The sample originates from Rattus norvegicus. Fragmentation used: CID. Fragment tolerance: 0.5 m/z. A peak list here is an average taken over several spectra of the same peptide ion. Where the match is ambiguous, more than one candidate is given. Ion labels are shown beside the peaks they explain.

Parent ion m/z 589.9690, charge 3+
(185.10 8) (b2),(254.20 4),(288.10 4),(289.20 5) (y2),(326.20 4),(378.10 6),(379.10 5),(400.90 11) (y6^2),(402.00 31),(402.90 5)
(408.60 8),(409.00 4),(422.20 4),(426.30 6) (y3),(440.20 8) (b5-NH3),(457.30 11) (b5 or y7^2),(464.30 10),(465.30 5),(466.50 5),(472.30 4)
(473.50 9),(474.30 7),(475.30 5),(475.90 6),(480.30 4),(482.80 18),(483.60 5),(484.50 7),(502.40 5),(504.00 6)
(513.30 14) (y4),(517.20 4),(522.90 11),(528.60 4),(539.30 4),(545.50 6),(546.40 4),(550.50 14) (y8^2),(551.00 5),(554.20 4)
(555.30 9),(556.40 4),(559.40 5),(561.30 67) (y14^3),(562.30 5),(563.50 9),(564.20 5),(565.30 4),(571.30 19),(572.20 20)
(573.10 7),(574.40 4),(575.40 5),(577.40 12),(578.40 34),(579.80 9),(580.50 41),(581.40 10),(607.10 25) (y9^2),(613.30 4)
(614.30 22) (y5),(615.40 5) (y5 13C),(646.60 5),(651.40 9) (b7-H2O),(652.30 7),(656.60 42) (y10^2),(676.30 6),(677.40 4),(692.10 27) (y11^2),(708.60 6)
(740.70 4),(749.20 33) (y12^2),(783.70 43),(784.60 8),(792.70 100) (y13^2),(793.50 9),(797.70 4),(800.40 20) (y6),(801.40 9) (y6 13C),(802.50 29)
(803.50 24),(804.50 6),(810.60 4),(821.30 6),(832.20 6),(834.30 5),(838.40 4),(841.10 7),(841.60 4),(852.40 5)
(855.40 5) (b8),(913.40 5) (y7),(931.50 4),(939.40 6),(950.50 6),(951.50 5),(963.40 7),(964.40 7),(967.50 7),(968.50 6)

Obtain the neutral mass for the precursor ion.
1766.885 Da; that is (m/z − 1.00728) times 3.

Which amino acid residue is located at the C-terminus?
R = arginine.

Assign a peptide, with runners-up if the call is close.
SPSNAVLWLWTSHNR (very high)

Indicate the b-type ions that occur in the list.
b2 and b8.

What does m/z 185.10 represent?
The peak at m/z 185.10 is the ion b2, which here means the first 2 residues (SP), charge 1+.